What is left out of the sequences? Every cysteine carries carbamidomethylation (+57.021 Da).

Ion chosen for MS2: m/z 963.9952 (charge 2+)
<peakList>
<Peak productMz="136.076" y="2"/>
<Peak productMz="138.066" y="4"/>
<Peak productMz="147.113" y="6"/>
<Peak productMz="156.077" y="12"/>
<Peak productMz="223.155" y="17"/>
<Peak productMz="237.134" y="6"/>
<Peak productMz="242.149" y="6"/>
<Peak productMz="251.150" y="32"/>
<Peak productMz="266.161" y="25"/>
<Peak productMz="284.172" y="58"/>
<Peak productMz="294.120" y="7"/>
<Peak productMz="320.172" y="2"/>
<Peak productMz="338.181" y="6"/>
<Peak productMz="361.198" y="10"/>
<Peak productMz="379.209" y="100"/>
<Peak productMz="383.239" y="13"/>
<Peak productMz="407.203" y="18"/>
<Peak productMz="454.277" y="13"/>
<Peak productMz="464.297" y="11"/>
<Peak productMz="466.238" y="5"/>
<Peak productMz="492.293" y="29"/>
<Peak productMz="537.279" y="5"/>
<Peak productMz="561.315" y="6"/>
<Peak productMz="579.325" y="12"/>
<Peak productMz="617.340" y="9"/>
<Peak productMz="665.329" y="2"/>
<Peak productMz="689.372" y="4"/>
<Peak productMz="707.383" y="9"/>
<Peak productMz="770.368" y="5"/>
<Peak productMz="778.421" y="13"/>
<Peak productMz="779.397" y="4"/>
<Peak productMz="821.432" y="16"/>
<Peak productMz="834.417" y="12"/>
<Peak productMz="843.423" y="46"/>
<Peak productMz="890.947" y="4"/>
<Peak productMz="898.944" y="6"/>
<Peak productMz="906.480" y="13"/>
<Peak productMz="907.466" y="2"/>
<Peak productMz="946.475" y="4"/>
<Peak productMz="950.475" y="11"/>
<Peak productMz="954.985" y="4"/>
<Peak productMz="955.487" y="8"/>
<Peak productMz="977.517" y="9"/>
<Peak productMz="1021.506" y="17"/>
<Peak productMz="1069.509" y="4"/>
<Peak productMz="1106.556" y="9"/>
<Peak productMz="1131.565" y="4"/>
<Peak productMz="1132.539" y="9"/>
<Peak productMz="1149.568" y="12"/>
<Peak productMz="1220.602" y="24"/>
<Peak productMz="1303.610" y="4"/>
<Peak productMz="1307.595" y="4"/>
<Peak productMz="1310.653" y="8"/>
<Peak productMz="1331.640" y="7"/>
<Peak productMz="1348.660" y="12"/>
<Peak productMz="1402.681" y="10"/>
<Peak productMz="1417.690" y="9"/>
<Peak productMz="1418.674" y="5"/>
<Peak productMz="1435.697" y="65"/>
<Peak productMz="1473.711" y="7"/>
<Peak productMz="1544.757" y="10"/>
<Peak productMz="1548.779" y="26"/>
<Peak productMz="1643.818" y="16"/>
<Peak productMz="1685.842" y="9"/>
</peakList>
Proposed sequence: LQHLSQAQAEGFYAVHK
Estimated confidence: near certain
Theoretical neutral mass: 1925.9748 Da
Precursor mass error: +0.5 ppm
Matched intensity: 90%
Cleavages seen: 14 of 16
Source protein: Nucleoside diphosphate kinase (ndk, Q1D6I7)
Residues: 39-55
Taxon: Myxococcus xanthus
Measured neutral mass: 1925.976 Da
Fragment matches: 136.076 = immonium Y; 147.113 = y1; 223.155 = HL-CO internal; 237.134 = VH internal; 242.149 = b2; 251.150 = HL internal; 266.161 = y2-H2O; 284.172 = y2; 320.172 = HLS-H2O internal; 338.181 = HLS internal; 361.198 = b3-H2O; 379.209 = b3; 383.239 = y3; 454.277 = y4; 464.297 = a4; 466.238 = QHLS internal; 492.293 = b4; 561.315 = b5-H2O; 579.325 = b5; 617.340 = y5; 689.372 = b6-H2O; 707.383 = b6; 778.421 = b7; 821.432 = y7; 834.417 = y15-H2O++; 843.423 = y15++; 890.947 = b16++; 898.944 = y16-NH3++; 906.480 = b8; 950.475 = y8; 954.985 = precursor-H2O++; 955.487 = precursor-NH3++; 977.517 = b9; 1021.506 = y9; 1106.556 = b10; 1131.565 = y10-H2O; 1132.539 = y10-NH3; 1149.568 = y10; 1220.602 = y11; 1310.653 = b12; 1331.640 = y12-NH3; 1348.660 = y12; 1417.690 = y13-H2O; 1418.674 = y13-NH3; 1435.697 = y13; 1473.711 = b13; 1544.757 = b14; 1548.779 = y14; 1643.818 = b15; 1685.842 = y15

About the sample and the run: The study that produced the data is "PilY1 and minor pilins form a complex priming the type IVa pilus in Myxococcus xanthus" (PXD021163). Origin (species): Myxococcus xanthus DK 1622. The sample: strain: DK1622 derivative. The proteins were cleaved with trypsin. The experiment used Q Exactive as its mass spectrometer.